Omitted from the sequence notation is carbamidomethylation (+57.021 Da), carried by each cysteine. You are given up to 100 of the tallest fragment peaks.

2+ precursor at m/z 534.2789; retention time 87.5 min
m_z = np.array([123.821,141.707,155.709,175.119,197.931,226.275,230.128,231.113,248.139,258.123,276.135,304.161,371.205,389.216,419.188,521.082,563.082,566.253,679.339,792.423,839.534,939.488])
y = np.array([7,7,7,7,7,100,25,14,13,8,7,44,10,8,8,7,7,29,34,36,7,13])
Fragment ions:
ion	m/z
y2	304.161
y6	792.423
y5	679.339
y4	566.253
a2	248.139
y7	939.488
b3-H2O	371.205
b3	389.216
y3	419.188
b2-H2O	258.123
b2	276.135
y1	175.119
First choice: QFLLFDER (almost certain)
Molecular formula: C50H74N12O14; Monoisotopic mass: 1066.5447 Da; Precursor error: -1.4 ppm; Matched intensity: 54%; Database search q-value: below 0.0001; Protein's organism: Chlamydomonas reinhardtii; Neutral mass: 1066.543 Da

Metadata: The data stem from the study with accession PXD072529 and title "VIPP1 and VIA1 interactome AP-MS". Organisms in this study: Synechocystis sp. PCC 6803 and Chlamydomonas reinhardtii. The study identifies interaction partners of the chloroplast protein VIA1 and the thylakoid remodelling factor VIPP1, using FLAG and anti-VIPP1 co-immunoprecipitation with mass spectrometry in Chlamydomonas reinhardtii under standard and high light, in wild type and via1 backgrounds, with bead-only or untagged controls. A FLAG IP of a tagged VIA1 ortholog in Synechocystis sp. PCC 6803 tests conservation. Sample conditions: extract: co-immunoprecipitation eluate, in-gel trypsin digest. The peptides come from proteins digested with trypsin. The fragmentation method was HCD.